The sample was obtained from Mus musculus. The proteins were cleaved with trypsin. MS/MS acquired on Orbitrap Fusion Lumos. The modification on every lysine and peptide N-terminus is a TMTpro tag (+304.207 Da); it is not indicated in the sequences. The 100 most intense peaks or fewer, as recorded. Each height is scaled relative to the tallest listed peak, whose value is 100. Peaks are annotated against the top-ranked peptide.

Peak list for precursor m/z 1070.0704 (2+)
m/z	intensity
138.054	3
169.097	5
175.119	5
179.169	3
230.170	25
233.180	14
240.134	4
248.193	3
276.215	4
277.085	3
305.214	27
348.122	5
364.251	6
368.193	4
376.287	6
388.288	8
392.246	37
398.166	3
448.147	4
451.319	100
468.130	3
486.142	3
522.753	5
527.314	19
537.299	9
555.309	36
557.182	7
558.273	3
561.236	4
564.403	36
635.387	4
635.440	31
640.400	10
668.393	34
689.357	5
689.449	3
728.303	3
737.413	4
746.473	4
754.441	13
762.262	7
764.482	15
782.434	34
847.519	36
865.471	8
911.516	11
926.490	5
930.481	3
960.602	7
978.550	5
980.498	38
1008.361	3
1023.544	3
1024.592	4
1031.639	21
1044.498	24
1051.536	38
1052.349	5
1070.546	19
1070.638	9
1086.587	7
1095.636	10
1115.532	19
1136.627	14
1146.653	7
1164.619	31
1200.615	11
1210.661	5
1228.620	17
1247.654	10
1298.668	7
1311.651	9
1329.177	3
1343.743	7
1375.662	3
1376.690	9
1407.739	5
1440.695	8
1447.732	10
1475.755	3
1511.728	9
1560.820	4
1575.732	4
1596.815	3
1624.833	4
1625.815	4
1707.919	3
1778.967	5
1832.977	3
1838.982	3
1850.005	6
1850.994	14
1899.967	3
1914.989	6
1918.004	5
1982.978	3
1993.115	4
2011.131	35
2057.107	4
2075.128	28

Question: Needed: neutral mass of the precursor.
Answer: By the relation M = (m/z − 1.00728) × 2, M is 2138.126 Da.

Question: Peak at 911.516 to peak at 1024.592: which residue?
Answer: The separation is 113.076, consistent with leucine or isoleucine (L/I) at residue mass 113.084.

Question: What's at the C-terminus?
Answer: It is lysine (K).

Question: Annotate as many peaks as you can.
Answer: y1 +K = 451.319; y2 +I = 564.403; y3 +A = 635.440; y4 +E = 764.482; y5 +M(+15.99) = 911.516; y6 +I = 1024.592; y7 +A = 1095.636; y8 +D = 1210.661; b1 +S = 392.246; b2 +Y = 555.309; b3 +L = 668.393; b4 +N = 782.434; b6 +M(+15.99)D = 1044.498; b7 +A = 1115.532; b8 +I = 1228.620; b9 +M(+15.99) = 1375.662; b11 +EA = 1575.732; y4-H2O = 746.473; y5-CH4SO = 847.519; y6-CH4SO = 960.602; y7-CH4SO = 1031.639; y10-CH4SO = 1407.739; b2-H2O = 537.299; b5-CH4SO = 865.471; b6-CH4SO = 980.498; b7-CH4SO = 1051.536; b8-CH4SO = 1164.619; b9-CH4SO = 1311.651; b10-CH4SO = 1440.695; b11-CH4SO = 1511.728; a1 = 364.251; a2 = 527.314; a3 = 640.400; a4 = 754.441; a8 = 1200.615; internal M(+15.99)E = 277.085; internal M(+15.99)EA = 348.122; internal NM(+15.99)DA = 448.147; whole tag = 305.214

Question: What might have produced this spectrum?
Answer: SYLNM(+15.99)DAIM(+15.99)EAIK
Probability correct: 99%
Other candidates: nothing close

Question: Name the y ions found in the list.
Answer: y1, y2, y3, y4, y5, y6, y7 and y8.

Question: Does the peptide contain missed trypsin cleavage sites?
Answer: None present.